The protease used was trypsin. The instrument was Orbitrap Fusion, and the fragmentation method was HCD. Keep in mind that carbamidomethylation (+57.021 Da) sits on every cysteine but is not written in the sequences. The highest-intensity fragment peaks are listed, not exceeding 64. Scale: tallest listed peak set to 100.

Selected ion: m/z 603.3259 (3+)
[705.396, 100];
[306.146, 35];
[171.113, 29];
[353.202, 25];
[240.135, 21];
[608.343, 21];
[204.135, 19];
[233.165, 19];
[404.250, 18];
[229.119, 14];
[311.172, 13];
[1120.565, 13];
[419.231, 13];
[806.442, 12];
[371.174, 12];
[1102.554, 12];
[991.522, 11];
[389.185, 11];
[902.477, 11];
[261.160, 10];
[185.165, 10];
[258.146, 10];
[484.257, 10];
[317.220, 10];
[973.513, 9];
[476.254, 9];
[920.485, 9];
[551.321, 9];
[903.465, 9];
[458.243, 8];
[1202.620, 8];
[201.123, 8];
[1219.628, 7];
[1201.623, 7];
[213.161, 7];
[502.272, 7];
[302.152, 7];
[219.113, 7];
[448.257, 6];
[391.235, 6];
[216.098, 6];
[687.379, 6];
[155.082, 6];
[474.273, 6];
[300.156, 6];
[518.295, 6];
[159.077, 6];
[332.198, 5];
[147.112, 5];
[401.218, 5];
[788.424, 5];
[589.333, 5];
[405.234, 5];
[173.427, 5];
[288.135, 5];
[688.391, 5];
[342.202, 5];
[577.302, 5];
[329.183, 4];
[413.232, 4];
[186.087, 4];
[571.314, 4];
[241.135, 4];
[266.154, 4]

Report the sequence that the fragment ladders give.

Precursor m/z 603.3259, charge 3+, neutral mass 1806.956 Da.

y series, C-terminal end first, starting from the mass of water plus a proton (19.018):
y1 147.112: +128.094 = K
y2 204.135: +57.023 = G
y3 317.220: +113.085 = L/I
y4 404.250: +87.030 = S
y5 551.321: +147.071 = F
y6 608.343: +57.022 = G
y7 705.396: +97.053 = P
y8 806.442: +101.046 = T
y9 920.485: +114.043 = N
y10 991.522: +71.037 = A
y11 1120.565: +129.043 = E
y12 1219.628: +99.063 = V
Gap between the last y ion and the whole peptide (MH+): 588.34 = an unread stretch

Here is the b series, read from the N-terminus and starting from a proton (1.007):
b2 171.113: +170.106 = a gap, perhaps A + V, or G + L/I
b3 258.146: +87.033 = S
b4 329.183: +71.037 = A
b5 476.254: +147.071 = F
b6 589.333: +113.079 = L/I

Sequence with mass gaps: [170.106]SAFLVEANTPGFSLGK. L is written for L/I.

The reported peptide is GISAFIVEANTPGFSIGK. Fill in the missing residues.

170.106: GI, 170.106 by calculation
Whole peptide: calculated 1806.952 Da, measured 1806.956.

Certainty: near certain, 99%
Peak assignments: [(705.40, "y7"), (306.15, "int. SAF"), (171.11, "b2"), (353.20, "y7 2+"), (240.14, "b3-H2O"), (608.34, "y6"), (204.14, "y2"), (233.17, "int. FI-CO"), (404.25, "y4"), (229.12, "int. VE"), (311.17, "b4-H2O"), (1120.57, "y11"), (419.23, "int. ISAF"), (806.44, "y8"), (1102.55, "y11-H2O"), (991.52, "y10"), (389.19, "int. PGFS"), (902.48, "y9-H2O"), (261.16, "int. FI"), (185.17, "int. IV-CO"), (258.15, "b3"), (317.22, "y3"), (973.51, "y10-H2O"), (476.25, "b5"), (920.49, "y9"), (551.32, "y5"), (903.47, "y9-NH3"), (458.24, "b5-H2O"), (1202.62, "y12-NH3"), (201.12, "int. IS"), (1219.63, "y12"), (1201.62, "y12-H2O"), (213.16, "int. IV"), (302.15, "int. PGF"), (219.11, "int. AF"), (448.26, "a5"), (216.10, "int. NT"), (687.38, "y7-H2O"), (155.08, "int. PG"), (300.16, "int. VEA"), (159.08, "int. SA"), (332.20, "int. AFI"), (147.11, "y1"), (788.42, "y8-H2O"), (589.33, "b6"), (288.14, "int. SAF-H2O"), (342.20, "int. IVE"), (329.18, "b4"), (186.09, "int. AN")]